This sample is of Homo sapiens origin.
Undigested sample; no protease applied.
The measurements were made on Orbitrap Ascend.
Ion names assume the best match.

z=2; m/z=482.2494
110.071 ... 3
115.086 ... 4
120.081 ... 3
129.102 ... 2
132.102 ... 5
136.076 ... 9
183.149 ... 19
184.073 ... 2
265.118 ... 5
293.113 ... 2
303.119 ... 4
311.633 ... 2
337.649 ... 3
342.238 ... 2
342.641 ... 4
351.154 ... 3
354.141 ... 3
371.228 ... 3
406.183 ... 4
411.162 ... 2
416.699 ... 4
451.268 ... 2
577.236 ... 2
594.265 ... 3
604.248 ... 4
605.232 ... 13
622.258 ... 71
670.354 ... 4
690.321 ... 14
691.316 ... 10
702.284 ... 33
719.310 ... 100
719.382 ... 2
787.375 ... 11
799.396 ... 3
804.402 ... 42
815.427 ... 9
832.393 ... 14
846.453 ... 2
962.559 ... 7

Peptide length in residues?
It has 9 residues.

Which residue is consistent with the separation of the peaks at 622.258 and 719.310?
The gap amounts to 97.052; the matching residue is proline (P) at residue mass 97.053.

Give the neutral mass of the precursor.
962.484 Da, the result of (m/z minus 1.00728) times 2.

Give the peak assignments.
132.102 is y1+ +L, 342.238 is y3+ +PI, 354.141 is b3+ +SEH, 411.162 is b4+ +G, 622.258 is b6+ +PN, 311.633 is b6++, 719.310 is b7+ +P, 832.393 is b8+ +I, 416.699 is b8++, 604.248 is b6-H2O+, 605.232 is b6-NH3+, 303.119 is b6-NH3++, 702.284 is b7-NH3+, 351.154 is b7-H2O++, 594.265 is a6+, 691.316 is a7+, 804.402 is a8+, 406.183 is internal HGPN, 110.071 is H immonium

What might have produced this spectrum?
SEHGPNPIL [0.99]

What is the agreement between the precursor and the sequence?
We calculate m/z 482.2483, so the error is +2.2 ppm.

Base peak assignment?
Peak m/z 719.310 -> b7+: the first 7 residues (SEHGPNP), charge 1+.

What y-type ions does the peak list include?
y1 and y3.

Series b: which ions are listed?
b3, b4, b6, b7 and b8.